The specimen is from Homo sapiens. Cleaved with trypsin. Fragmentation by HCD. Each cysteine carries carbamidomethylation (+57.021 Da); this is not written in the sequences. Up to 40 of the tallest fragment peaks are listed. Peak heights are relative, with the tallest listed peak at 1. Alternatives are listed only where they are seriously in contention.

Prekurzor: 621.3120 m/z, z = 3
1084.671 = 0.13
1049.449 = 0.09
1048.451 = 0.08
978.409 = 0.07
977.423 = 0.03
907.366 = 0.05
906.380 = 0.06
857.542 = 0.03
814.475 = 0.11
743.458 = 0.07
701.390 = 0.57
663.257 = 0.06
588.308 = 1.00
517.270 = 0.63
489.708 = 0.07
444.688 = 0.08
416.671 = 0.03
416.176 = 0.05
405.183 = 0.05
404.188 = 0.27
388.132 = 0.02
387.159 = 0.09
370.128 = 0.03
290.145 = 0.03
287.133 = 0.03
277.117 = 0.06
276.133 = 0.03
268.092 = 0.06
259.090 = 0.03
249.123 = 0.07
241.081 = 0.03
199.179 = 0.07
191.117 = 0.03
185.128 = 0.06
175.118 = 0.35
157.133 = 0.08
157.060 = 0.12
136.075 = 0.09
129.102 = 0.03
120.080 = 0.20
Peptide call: FQEEEVSGAALLALNDR
Match confidence: secure
PTMs: none
Theoretical neutral mass: 1860.9218 Da
Precursor error: -4.1 ppm
Intensity explained: 75%
Taxon: Homo sapiens
Precursor neutral mass: 1860.914 Da
Residues whose order the peaks leave open: F1-Q2, V6-G8
Assignments: 120.08 immonium F, 157.13 internal AL-CO, 175.12 y1, 185.13 internal AL, 241.08 internal EE-H2O, 259.09 internal EE, 276.13 b2, 287.13 internal SGAA, 290.15 y2, 388.13 internal EEE, 404.19 y3, 517.27 y4, 588.31 y5, 663.26 b5, 701.39 y6, 814.48 y7, 906.38 b8, 977.42 b9, 1048.45 b10, 1049.45 b10 isotope